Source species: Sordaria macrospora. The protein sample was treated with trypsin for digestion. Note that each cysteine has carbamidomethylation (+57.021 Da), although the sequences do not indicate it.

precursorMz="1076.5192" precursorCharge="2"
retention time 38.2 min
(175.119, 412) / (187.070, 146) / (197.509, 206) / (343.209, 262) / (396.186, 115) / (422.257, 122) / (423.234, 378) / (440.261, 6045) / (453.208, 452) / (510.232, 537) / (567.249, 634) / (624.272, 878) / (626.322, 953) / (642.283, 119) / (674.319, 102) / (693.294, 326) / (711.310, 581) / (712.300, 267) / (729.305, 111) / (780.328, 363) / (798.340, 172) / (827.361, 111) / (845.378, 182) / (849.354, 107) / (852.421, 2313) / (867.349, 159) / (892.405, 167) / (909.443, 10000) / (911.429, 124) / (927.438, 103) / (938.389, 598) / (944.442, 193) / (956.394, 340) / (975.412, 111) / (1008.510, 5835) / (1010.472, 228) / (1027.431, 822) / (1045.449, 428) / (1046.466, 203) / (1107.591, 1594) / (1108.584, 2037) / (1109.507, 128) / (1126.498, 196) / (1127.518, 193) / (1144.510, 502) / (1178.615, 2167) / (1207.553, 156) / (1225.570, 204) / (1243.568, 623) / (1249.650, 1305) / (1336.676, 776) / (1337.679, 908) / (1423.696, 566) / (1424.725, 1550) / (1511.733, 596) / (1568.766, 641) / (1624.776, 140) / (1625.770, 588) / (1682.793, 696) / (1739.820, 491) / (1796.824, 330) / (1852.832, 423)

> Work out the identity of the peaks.
- y1, 175.119
- y3, 343.209
- y4, 440.261
- y6, 626.322
- y8, 852.421
- y9, 909.443
- y10, 1008.510
- y11, 1107.591
- y12, 1178.615
- y13, 1249.650
- y14, 1336.676
- y15, 1423.696
- y18, 1624.776
- b2, 187.070
- b9, 642.283
- b10, 729.305
- b14, 1045.449
- b15, 1144.510
- b16, 1243.568
- y4-NH3, 423.234
- y9-NH3, 892.405
- b5-H2O, 396.186
- b6-H2O, 453.208
- b7-H2O, 510.232
- b8-H2O, 567.249
- b9-H2O, 624.272
- b10-H2O, 711.310
- b11-H2O, 798.340
- b13-H2O, 956.394
- b14-H2O, 1027.431
- b15-H2O, 1126.498
- b16-H2O, 1225.570
- y14 M+1, 1337.679

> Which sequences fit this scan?
EGLGGGGGGSSSAAVVGPEGEPPAR 99%